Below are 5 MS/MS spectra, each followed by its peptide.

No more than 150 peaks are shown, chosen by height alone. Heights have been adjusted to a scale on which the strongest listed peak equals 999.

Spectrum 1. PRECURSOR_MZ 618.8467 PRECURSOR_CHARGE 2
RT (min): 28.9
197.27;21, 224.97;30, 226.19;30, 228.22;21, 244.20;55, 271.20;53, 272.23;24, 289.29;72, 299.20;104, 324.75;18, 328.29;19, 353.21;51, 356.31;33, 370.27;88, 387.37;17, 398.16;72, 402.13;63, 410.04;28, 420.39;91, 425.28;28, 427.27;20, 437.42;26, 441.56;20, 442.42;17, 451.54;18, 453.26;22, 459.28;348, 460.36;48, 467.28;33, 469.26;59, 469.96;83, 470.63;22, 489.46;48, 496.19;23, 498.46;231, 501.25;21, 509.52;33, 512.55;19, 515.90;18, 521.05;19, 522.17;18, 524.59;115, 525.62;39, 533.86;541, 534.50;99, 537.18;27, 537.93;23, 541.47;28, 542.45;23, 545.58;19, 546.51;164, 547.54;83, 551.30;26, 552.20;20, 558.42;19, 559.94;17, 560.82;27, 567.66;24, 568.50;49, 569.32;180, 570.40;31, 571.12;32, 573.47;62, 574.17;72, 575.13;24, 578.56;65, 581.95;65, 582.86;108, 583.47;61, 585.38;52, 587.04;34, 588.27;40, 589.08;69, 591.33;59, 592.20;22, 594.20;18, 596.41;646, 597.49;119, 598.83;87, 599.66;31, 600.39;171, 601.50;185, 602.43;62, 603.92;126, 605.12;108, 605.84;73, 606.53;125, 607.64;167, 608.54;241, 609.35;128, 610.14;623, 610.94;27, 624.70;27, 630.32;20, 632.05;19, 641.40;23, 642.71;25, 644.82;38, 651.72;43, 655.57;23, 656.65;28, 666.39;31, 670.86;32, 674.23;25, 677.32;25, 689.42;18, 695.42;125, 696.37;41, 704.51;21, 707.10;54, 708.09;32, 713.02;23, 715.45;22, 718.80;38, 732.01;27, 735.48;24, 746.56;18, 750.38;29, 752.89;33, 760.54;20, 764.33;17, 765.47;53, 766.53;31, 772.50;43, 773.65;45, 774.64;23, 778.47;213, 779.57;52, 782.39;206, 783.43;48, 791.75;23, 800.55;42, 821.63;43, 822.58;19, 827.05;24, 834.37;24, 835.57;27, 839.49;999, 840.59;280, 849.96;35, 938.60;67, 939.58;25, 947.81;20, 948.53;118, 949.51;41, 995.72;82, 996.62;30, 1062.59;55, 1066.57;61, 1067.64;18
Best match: VAAGVGSVHGINR (confident)
Formula: C52H89N19O16
Calculated mass: 1235.6735 Da
Intensity explained: 51%
Bonds covered: 11 of 12
Fragment assignments: y2 (289.29), b4 (299.20), a5 (370.27), y8++ (420.39), y4 (459.28), y4 M+1 (460.36), y9++ (469.96), y10++ (498.46), y11++ (533.86), y12++ (569.32), y5 (596.41), y5 M+1 (597.49), p-H2O++ (610.14), b8 (641.40), y6 (695.42), y6 M+1 (696.37), y7-NH3 (765.47), y7-NH3 M+1 (766.53), b9 (778.47), b9 M+1 (779.57), y7 (782.39), y7 M+1 (783.43), y8 (839.49), y8 M+1 (840.59), y9 (938.60), y9 M+1 (939.58), b11 (948.53), b11 M+1 (949.51), b12 (1062.59), y11 (1066.57), y11 M+1 (1067.64)

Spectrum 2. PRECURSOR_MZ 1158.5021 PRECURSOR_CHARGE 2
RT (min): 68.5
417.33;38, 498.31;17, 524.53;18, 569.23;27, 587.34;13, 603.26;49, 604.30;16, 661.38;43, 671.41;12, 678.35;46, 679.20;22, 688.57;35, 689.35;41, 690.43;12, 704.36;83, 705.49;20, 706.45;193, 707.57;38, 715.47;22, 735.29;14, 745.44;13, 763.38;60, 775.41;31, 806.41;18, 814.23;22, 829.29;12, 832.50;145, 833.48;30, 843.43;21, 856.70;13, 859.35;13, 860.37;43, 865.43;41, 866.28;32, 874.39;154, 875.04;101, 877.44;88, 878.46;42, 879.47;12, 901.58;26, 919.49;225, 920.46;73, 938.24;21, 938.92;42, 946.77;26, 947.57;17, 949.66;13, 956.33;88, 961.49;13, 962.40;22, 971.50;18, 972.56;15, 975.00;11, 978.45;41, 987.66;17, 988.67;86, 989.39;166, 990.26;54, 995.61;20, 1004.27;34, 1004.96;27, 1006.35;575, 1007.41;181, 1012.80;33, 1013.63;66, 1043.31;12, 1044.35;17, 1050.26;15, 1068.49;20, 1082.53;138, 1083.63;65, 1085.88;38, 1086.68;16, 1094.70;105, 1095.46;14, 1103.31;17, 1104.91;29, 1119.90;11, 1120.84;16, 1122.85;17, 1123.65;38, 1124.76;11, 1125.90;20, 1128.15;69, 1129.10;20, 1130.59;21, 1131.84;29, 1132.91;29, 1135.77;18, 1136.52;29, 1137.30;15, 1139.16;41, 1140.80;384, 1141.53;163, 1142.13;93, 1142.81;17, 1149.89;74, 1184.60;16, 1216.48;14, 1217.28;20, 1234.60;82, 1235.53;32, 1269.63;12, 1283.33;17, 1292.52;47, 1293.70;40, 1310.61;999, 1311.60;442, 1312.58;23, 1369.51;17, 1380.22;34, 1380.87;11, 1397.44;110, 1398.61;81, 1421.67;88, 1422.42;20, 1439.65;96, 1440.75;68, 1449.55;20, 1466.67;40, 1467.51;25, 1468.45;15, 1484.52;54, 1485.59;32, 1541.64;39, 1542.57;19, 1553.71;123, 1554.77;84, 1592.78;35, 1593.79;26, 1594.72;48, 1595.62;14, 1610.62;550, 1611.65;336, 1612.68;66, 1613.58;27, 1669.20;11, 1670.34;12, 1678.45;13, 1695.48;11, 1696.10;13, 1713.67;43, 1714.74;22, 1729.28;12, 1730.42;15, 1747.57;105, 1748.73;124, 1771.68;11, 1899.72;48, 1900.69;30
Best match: AGYNYHGNEPMYSGATGEELR (confident)
Formula: C99H142N28O35S
Calculated mass: 2314.9913 Da
Intensity explained: 71%
Bonds covered: 14 of 20
Fragment assignments: y3 (417.33), b5 (569.23), y5 (603.26), y5 M+1 (604.30), a6 (678.35), b6-NH3 (689.35), b6-NH3 M+1 (690.43), y6 (704.36), y6 M+1 (705.49), b6 (706.45), b6 M+1 (707.57), b7 (763.38), y7 (775.41), y8 (832.50), y8 M+1 (833.48), b8-NH3 (860.37), y16++ (874.39), b8 (877.44), b8 M+1 (878.46), y9-H2O (901.58), y9 (919.49), y9 M+1 (920.46), y17++ (956.33), a9 (978.45), b9-NH3 (989.39), b9-NH3 M+1 (990.26), b9 (1006.35), b9 M+1 (1007.41), y10 (1082.53), y10 M+1 (1083.63), y19++ (1094.70), b11 (1234.60), b11 M+1 (1235.53), y12-H2O (1292.52), y12 (1310.61), y12 M+1 (1311.60), b12 (1397.44), b12 M+1 (1398.61), y13-H2O (1421.67), y13 (1439.65), y13 M+1 (1440.75), b13-H2O (1466.67), b13 (1484.52), b13 M+1 (1485.59), b14 (1541.64), b14 M+1 (1542.57), y14 (1553.71), y14 M+1 (1554.77), y15-H2O (1592.78), b15-H2O (1594.72), y15 (1610.62), y15 M+1 (1611.65), b16 (1713.67), b16 M+1 (1714.74), y16 (1747.57), y16 M+1 (1748.73), b18 (1899.72), b18 M+1 (1900.69)

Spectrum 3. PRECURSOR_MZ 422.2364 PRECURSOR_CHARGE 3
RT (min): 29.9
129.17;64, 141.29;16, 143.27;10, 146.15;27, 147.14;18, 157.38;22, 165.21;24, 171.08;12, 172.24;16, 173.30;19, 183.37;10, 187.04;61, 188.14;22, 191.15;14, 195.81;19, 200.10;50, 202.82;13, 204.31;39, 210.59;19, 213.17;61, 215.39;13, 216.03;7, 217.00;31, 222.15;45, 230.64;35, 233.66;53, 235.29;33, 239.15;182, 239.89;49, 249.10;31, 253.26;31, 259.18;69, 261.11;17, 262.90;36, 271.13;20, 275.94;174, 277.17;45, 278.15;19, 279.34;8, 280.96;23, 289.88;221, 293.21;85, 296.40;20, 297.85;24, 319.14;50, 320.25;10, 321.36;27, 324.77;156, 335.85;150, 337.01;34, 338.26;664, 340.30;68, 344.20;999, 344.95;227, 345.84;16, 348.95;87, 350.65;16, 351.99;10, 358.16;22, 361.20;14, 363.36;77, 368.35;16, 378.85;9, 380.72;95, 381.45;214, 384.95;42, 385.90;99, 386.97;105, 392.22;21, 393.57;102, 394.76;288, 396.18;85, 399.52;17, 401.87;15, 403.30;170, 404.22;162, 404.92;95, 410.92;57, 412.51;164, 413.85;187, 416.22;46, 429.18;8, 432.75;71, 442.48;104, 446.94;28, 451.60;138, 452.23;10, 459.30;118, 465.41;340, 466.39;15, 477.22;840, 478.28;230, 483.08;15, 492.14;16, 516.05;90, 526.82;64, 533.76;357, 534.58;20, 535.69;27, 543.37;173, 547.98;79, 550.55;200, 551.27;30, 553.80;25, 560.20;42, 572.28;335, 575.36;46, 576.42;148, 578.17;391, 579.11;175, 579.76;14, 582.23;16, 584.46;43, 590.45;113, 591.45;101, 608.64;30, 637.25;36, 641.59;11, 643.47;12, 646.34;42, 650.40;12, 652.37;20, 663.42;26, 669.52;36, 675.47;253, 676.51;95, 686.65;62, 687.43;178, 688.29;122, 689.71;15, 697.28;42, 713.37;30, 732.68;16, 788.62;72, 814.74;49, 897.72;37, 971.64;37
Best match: IVHDIPINSEK (confident)
Formula: C56H93N15O18
Calculated mass: 1263.6823 Da
Intensity explained: 48%
Bonds covered: 8 of 10
Fragment assignments: b2 (213.17), y4++ (239.15), y2 (275.94), b5++ (289.88), b6++ (338.26), y6++ (344.20), y3 (363.36), b7-H2O++ (385.90), b7++ (394.76), y4-H2O (459.30), b4 (465.41), b4 M+1 (466.39), y4 (477.22), y4 M+1 (478.28), y9++ (526.82), y10++ (576.42), b5 (578.17), b5 M+1 (579.11), y5 (590.45), b6 (675.47), b6 M+1 (676.51), y6 (687.43), b7 (788.62)

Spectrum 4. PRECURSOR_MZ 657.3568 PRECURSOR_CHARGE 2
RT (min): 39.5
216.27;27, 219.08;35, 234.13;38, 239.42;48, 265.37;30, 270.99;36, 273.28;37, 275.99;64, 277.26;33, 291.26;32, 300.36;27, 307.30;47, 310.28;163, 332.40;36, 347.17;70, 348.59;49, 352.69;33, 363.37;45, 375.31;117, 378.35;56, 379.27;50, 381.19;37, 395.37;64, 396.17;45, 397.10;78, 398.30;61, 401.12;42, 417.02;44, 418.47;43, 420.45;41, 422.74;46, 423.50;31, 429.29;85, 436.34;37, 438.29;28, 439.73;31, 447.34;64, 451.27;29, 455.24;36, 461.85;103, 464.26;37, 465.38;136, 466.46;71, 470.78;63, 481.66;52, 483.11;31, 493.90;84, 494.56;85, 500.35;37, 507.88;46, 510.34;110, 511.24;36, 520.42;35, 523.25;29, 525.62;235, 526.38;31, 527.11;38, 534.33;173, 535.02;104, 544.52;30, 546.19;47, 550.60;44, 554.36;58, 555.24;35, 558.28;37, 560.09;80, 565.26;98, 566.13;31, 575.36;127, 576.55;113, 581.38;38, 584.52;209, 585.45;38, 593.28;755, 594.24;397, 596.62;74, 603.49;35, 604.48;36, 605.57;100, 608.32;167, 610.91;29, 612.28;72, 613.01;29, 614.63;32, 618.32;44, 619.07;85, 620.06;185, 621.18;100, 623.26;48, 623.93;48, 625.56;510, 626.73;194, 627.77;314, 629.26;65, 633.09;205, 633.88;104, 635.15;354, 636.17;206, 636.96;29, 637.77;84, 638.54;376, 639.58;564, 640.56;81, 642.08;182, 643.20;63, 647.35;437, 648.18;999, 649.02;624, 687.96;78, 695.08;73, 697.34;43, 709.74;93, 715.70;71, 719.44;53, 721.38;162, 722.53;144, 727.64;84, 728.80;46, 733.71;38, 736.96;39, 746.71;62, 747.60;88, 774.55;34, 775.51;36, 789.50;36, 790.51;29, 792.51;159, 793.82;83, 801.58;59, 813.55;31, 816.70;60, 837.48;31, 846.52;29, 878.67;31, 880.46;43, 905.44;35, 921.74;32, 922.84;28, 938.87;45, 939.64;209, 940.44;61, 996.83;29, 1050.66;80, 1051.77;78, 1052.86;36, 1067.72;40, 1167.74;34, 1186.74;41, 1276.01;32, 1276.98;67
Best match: VFQFAKPPHDK (confident)
Formula: C63H92N16O15
Calculated mass: 1312.6928 Da
Intensity explained: 20%
Bonds covered: 6 of 10
Fragment assignments: a2 (219.08), a3 (347.17), b3 (375.31), y3-H2O (381.19), y9++ (534.33), a5 (565.26), b10++ (584.52), y5 (593.28), y10++ (608.32), p-H2O++ (648.18), y6 or b6 (721.38), y7 (792.51)

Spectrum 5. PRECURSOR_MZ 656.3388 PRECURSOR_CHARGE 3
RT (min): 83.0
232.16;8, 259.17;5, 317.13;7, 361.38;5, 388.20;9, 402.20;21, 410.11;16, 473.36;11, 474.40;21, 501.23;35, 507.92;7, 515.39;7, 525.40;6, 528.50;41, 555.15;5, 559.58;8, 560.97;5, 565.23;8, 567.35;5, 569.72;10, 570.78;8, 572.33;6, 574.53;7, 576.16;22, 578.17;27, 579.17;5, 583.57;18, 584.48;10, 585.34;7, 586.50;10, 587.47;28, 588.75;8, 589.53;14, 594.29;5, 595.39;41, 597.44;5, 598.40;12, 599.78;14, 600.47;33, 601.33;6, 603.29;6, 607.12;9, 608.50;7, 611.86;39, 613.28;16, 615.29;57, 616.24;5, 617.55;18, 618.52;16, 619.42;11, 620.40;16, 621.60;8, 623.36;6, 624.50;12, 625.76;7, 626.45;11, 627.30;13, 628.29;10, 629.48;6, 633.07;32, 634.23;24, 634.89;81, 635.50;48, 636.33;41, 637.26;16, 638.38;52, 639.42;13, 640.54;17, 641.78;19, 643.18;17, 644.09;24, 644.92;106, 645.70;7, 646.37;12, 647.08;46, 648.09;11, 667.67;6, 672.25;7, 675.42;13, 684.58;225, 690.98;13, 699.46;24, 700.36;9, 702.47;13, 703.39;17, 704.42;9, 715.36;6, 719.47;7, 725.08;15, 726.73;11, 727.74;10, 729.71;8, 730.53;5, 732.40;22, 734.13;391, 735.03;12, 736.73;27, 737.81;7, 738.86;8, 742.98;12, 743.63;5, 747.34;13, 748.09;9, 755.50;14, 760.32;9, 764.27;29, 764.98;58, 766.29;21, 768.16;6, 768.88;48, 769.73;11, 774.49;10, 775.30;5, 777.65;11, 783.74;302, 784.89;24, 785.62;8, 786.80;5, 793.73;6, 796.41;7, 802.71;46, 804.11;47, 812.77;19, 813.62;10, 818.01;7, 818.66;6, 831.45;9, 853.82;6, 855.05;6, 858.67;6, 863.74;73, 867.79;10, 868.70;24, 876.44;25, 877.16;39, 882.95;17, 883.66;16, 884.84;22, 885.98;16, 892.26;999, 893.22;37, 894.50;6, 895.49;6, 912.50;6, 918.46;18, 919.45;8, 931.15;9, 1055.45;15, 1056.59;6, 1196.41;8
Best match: AIGC[+57.0215]VVVNVHSEDIIEGR (confident)
Formula: C83H139N25O28S
Calculated mass: 1965.9942 Da
Intensity explained: 54%
Bonds covered: 11 of 17
Fragment assignments: b4 (402.20), y4 (474.40), b5 (501.23), y9++ (528.50), y5 (587.47), b6 (600.47), b6 M+1 (601.33), y11++ (634.89), y12++ (684.58), b7 (699.46), b7 M+1 (700.36), y13++ (734.13), y14++ (783.74), b15++ (804.11), y15++ (863.74), b16++ (868.70), y16++ (892.26)

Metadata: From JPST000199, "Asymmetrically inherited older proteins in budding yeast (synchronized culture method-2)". The sample was sourced from Saccharomyces cerevisiae. Proteins were proteolysed with trypsin. Recorded on LTQ Orbitrap. Fragment m/z values are accurate only to about 0.5.